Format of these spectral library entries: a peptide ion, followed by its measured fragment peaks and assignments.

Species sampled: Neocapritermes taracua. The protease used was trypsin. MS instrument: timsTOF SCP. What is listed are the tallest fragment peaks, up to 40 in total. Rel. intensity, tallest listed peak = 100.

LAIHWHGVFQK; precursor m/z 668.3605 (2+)
251.149 ... 1.38 [internal IH]
257.160 ... 2.14 [y2-H2O]
258.144 ... 3.34 [y2-NH3]
275.170 ... 2.56 [y2]
276.133 ... 1.52 [internal FQ]
322.186 ... 1.16 [internal AIH]
324.144 ... 1.97 [internal HW]
387.199 ... 1.40
407.273 ... 3.87 [a4]
422.236 ... 5.70 [y3]
435.267 ... 5.79 [b4]
521.302 ... 1.09 [y4]
578.324 ... 5.79 [y5]
593.350 ... 2.43 [a5]
617.290 ... 1.06
621.345 ... 5.63 [b5]
715.382 ... 9.92 [y6]
730.407 ... 1.79 [a6]
758.404 ... 3.81 [b6]
815.425 ... 5.59 [b7]
886.498 ... 3.54 [a8]
892.415 ... 1.23
901.461 ... 11.81 [y7]
914.492 ... 9.64 [b8]
1005.493 ... 1.29
1021.497 ... 1.51 [y8-NH3]
1038.519 ... 18.87 [y8]
1061.559 ... 6.52 [b9]
1078.584 ... 1.95
1151.600 ... 8.80 [y9]
1161.616 ... 2.42 [a10]
1189.615 ... 5.73 [b10]
1207.626 ... 1.31
1222.637 ... 5.31 [y10]
1318.702 ... 5.91
1335.724 ... 100.00 [precursor]
1335.782 ... 5.52
1336.167 ... 1.08
1337.566 ... 1.63
Chance of being right: 0.99

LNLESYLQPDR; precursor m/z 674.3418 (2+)
387.194 ... 100.00 [y3]
497.240 ... 28.93 [y4-H2O]
515.252 ... 62.74 [y4]
522.249 ... 7.93
557.286 ... 9.64 [b5]
599.789 ... 7.40
628.334 ... 46.70 [y5]
789.419 ... 7.33
791.398 ... 34.01 [y6]
833.424 ... 5.15 [b7]
879.422 ... 35.74
1007.469 ... 43.92 [y8]
1120.550 ... 25.56 [y9]
1120.581 ... 8.45
1121.554 ... 30.18 [y9 M+1]
Chance of being right: 0.99

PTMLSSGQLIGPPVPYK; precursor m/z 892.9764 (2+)
312.132 ... 17.58 [b3-H2O]
407.224 ... 83.59 [y3]
415.234 ... 18.43 [a4]
443.224 ... 23.01 [b4]
530.255 ... 6.76 [b5]
700.399 ... 20.14 [y6]
757.416 ... 48.97 [y7]
802.361 ... 12.14 [b8]
870.503 ... 18.81 [y8]
932.464 ... 5.41
1168.662 ... 5.66 [y11]
1766.912 ... 3.76
1784.937 ... 100.00 [precursor]
Chance of being right: 0.99

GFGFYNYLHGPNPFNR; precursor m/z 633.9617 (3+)
262.117 ... 18.70 [b3]
295.144 ... 2.86
409.178 ... 4.03 [b4]
420.200 ... 3.98
441.178 ... 5.28
526.272 ... 7.21 [y9 2+]
552.728 ... 1.59
560.247 ... 1.98
607.801 ... 8.85 [y10 2+]
628.232 ... 2.88
645.265 ... 2.12
647.319 ... 3.73 [y5]
691.316 ... 4.69
744.380 ... 7.17 [y6]
801.393 ... 28.17 [y7]
867.377 ... 2.07
896.394 ... 1.53
938.455 ... 21.37 [y8]
1052.534 ... 11.19
1296.585 ... 3.31
1328.634 ... 29.49 [y11]
1491.698 ... 57.76 [y12]
1635.827 ... 3.11
1638.779 ... 16.98 [y13]
1678.766 ... 9.01 [y14-NH3]
1695.786 ... 100.00 [y14]
1699.812 ... 4.55
1735.771 ... 2.93
1864.831 ... 6.36
1881.856 ... 19.45
Chance of being right: 0.99